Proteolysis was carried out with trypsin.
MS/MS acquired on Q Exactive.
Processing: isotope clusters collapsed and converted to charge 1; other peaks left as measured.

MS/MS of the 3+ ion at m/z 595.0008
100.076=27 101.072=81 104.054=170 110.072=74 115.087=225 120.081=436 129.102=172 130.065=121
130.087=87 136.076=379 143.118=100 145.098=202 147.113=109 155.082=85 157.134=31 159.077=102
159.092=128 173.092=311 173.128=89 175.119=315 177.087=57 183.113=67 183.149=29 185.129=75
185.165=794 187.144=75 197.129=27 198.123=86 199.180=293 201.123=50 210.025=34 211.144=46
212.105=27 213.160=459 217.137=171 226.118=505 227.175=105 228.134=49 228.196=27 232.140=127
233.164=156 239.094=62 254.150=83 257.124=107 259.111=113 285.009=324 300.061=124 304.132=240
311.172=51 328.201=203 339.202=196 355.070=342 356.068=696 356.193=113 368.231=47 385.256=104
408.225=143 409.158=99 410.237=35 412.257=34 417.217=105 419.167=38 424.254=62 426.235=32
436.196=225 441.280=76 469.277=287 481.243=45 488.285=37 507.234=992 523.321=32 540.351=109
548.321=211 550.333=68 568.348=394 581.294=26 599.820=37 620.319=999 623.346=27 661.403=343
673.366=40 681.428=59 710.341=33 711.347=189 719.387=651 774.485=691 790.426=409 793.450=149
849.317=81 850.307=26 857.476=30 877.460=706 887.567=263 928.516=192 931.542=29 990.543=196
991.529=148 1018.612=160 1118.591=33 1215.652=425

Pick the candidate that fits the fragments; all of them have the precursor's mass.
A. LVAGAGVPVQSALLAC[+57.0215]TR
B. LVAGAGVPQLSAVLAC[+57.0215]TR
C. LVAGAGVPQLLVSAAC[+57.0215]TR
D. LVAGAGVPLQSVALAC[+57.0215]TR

Best fit: B

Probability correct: 99%
Peak assignments:
  101.072 immonium Q
  175.119 y1
  185.165 a2
  213.160 b2
  228.134 internal VAG
  254.150 internal GVP
  257.124 internal AGAG
  339.202 internal PQL
  412.257 b5
  419.167 y3-NH3
  426.235 internal PQLS
  436.196 y3
  441.280 a6
  469.277 b6
  507.234 y4
  540.351 a7
  550.333 b7-H2O
  568.348 b7
  599.820 y11-NH3 2+
  620.319 y5
  719.387 y6
  790.426 y7
  793.450 b9
  877.460 y8
  990.543 y9
  1118.591 y10
  1215.652 y11